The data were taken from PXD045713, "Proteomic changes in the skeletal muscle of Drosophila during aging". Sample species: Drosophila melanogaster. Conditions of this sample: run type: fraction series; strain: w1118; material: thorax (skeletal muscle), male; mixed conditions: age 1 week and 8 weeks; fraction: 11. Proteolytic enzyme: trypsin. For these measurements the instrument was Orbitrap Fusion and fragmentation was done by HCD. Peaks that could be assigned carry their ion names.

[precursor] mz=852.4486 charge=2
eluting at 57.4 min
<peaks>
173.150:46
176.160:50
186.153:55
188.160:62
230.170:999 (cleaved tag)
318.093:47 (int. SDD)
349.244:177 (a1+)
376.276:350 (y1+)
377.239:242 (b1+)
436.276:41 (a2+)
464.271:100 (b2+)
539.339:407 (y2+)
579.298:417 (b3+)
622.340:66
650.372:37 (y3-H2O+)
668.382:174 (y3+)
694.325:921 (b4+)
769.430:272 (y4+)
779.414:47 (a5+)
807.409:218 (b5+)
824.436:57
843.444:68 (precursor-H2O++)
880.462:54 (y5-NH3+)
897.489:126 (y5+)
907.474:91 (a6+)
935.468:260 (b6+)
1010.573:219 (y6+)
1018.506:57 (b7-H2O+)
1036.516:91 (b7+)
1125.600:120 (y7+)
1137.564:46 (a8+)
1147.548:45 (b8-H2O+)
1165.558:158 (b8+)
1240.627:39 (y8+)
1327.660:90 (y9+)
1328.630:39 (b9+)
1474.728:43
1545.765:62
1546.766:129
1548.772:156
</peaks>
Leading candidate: (tmt)-FSDDLQTEYK(tmt)
How sure: 0.99
Molecular formula: C71[13C]8H120N14[15N]2O25; Calculated monoisotopic mass: 1702.8820 Da; Precursor error: +0.4 ppm; Matched intensity: 89%; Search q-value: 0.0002; Protein: RH59310p (spidey, Q9W3N1); Position in protein: 216-225; Organism: Drosophila melanogaster; Precursor neutral mass: 1702.883 Da